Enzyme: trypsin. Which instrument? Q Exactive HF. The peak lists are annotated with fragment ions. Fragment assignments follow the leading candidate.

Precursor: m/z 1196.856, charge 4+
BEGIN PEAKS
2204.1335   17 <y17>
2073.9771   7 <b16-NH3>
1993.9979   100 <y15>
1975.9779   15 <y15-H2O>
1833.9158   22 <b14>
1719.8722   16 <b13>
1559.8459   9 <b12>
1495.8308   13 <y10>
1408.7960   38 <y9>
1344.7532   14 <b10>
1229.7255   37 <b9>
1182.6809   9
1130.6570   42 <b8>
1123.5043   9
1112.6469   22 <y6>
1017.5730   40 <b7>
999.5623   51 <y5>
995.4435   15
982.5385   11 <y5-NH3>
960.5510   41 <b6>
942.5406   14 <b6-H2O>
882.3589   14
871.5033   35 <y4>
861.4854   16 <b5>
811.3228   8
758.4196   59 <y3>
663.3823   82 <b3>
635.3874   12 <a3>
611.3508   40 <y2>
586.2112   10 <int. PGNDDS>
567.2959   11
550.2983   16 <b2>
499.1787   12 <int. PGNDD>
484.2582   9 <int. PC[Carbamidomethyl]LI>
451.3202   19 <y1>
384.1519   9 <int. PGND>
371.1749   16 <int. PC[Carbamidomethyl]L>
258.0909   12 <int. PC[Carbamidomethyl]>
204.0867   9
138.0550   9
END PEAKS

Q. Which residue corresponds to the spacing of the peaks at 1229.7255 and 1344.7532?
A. That is a gap of 115.0277, so it matches aspartate (D) (residue mass 115.0269).

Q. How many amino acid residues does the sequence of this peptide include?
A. Peptide length = 37 residues.

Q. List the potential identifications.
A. [TMTpro]-MNIPTVGIVDTNC[Carbamidomethyl]NPC[Carbamidomethyl]LITYPIPGNDDSPQAIQLFC[Carbamidomethyl]K[TMTpro]
Confidence: 99%
Competing matches: none close

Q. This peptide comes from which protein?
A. Mitochondrial ribosomal protein S2 (Mrps2, A0ABK0L579), residues 316 to 352.